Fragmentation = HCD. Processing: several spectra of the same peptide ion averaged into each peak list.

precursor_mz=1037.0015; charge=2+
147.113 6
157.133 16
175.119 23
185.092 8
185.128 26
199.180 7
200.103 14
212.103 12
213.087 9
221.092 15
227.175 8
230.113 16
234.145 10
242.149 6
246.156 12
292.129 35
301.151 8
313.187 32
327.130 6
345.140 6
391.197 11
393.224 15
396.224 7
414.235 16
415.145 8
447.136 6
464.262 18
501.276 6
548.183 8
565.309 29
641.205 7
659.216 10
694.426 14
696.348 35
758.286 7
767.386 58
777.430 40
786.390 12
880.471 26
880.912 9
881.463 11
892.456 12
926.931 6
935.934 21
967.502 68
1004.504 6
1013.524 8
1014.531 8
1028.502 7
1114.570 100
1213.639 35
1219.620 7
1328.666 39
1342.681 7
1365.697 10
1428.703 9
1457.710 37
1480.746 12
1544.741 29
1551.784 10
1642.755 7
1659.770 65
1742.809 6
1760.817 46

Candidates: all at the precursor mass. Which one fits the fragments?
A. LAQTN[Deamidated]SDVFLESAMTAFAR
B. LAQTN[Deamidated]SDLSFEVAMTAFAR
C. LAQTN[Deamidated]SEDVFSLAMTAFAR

Candidate C. Matching the b and y ions to the spectrum gives 17 for A, 16 for B and 20 for C.

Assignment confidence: 0.99
Annotation:
| m/z | ion |
|---|---|
| 175.119 | y1 |
| 246.156 | y2 |
| 393.224 | y3 |
| 464.262 | y4 |
| 565.309 | y5 |
| 696.348 | y6 |
| 767.386 | y7 |
| 880.471 | y8 |
| 967.502 | y9 |
| 1114.570 | y10 |
| 1213.639 | y11 |
| 1328.666 | y12 |
| 1457.710 | y13 |
| 1544.741 | y14 |
| 1659.770 | y15 |
| 1760.817 | y16 |
| 880.912 | y16 2+ |
| 185.128 | b2 |
| 313.187 | b3 |
| 414.235 | b4 |
| 1642.755 | y15-NH3 |
| 1742.809 | y16-H2O |
| 935.934 | y17-H2O 2+ |
| 396.224 | b4-H2O |
| 157.133 | a2 |
| 200.103 | int(AQ) |
| 212.103 | int(QT-H2O) |
| 230.113 | int(QT) |
| 301.151 | int(AQT) |
| 327.130 | int(QTN[Deamidated]-H2O) |
| 345.140 | int(QTN[Deamidated]) |
| 391.197 | int(TAFA) |
| 447.136 | int(N[Deamidated]SED) |
| 881.463 | y8 13C |